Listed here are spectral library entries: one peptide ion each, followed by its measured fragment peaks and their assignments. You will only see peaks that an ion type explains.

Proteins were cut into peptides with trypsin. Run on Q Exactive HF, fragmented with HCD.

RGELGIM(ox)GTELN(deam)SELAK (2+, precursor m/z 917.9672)
Masse 129.10, Int. 19 = y1-H2O / Masse 130.09, Int. 8 = y1-NH3 / Masse 147.11, Int. 22 = y1 / Masse 200.14, Int. 5 = y2-H2O / Masse 218.15, Int. 23 = y2 /
Masse 331.23, Int. 13 = y3 / Masse 503.26, Int. 9 = y9^2 / Masse 547.31, Int. 34 = y5 / Masse 598.37, Int. 8 = a6 / Masse 626.36, Int. 9 = b6 /
Masse 662.34, Int. 19 = y6 / Masse 773.40, Int. 7 = b7 / Masse 775.42, Int. 5 = y7 / Masse 885.97, Int. 100 = precursor-CH4SO^2 / Masse 908.96, Int. 12 = precursor-H2O^2 /
Masse 996.52, Int. 8 = b10-CH4SO / Masse 1060.51, Int. 18 = b10 / Masse 1173.59, Int. 17 = b11 / Masse 1224.62, Int. 23 = b12-CH4SO / Masse 1288.62, Int. 28 = b12 /
Masse 1440.69, Int. 8 = b14-CH4SO / Masse 1504.70, Int. 14 = b14 / Masse 1617.79, Int. 8 = b15 / Masse 1624.82, Int. 6 = b16-CH4SO / Masse 1688.81, Int. 7 = b16
Confidence in the match: 0.99